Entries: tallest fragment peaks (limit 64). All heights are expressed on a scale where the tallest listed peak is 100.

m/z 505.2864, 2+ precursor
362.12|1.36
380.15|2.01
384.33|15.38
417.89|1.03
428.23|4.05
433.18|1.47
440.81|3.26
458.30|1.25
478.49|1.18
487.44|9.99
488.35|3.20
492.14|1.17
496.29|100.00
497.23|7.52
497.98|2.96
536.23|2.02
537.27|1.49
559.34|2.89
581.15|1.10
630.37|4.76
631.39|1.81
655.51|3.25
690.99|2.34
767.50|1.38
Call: ELHATTPLK
Probability correct: 99%
Runners-up: none found
Mods: none
Molecular formula: C45H76N12O14
Theoretical neutral mass: 1008.5604 Da
Precursor mass error: -2.1 ppm
Explained intensity: 74%
Interpreted peaks: p-H2O++ at 496.29, y7++ at 384.33, y6 at 630.37, y8++ at 440.81, y5 at 559.34, b3 at 380.15, y6 isotope at 631.39

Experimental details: Proteins were subjected to digestion with trypsin. Peptides were fragmented with CID and the spectra were recorded on LTQ Orbitrap Elite. Fragment m/z values are accurate only to about 0.5.